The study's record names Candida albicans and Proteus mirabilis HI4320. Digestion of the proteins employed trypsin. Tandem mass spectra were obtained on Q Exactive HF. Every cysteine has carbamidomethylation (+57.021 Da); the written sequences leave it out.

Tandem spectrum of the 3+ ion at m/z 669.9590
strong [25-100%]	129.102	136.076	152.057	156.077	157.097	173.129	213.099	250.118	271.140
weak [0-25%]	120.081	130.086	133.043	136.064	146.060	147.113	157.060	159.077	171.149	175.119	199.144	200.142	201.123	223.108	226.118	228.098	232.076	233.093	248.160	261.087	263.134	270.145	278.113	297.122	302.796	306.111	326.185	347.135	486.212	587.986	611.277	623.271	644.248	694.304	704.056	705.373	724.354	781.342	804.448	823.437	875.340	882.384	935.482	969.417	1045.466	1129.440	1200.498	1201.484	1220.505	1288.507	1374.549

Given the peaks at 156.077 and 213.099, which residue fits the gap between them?
The spacing comes out at 57.022. That corresponds to glycine (G), residue mass 57.021.

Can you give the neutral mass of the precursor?
M = (m/z − 1.00728) × 3 = 2006.855 Da.

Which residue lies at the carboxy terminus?
H, histidine.

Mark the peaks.
129.102 -> a2, 133.043 -> immonium C(cam), 136.076 -> immonium Y, 156.077 -> y1, 157.097 -> b2, 159.077 -> int SA, 173.129 -> int SI-28, 201.123 -> int SI, 213.099 -> y2, 232.076 -> int AC, 250.118 -> int NY-28, 271.140 -> b3, 278.113 -> int NY, 326.185 -> y3, 486.212 -> y4, 623.271 -> y5, 694.304 -> y6, 781.342 -> y7, 882.384 -> y8, 969.417 -> y9, 1129.440 -> y10, 1200.498 -> y11, 1374.549 -> y13

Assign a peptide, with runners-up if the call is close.
#1 GVNYSISSACSTSAHCIGH - 0.99

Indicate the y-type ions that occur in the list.
y1, y2, y3, y4, y5, y6, y7, y8, y9, y10, y11 and y13.